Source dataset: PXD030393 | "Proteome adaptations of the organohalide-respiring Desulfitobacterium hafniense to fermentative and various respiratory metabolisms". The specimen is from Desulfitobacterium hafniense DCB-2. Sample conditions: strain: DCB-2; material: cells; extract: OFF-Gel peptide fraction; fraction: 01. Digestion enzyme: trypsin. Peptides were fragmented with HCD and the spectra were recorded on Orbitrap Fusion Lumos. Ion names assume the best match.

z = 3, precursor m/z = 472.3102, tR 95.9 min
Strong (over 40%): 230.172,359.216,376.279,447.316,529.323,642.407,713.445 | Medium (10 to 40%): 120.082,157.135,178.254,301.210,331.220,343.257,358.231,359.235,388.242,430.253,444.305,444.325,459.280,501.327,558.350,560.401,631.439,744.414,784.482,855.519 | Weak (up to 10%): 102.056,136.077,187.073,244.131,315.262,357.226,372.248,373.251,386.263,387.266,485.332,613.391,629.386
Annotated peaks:
ion	m/z
immonium E	102.056
cleaved tag	230.172
b1	301.210
y1	376.279
b2	430.253
y2	447.316
a3	501.327
b3	529.323
y3	560.401
y4	631.439
b4	642.407
b5	713.445
b6	784.482
b7	855.519
Candidate peptides: {"(+229.16)-AEVLAAAIAK(+229.16)": "near certain"}
PTMs: a TMT 6/10/11-plex tag on the N-terminus and a TMT 6/10/11-plex tag on K10
Elemental formula: C59[13C]8H117N13[15N]2O17
Precursor error: +8.9 ppm
Explained intensity: 57%
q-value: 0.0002
Precursor neutral mass: 1413.909 Da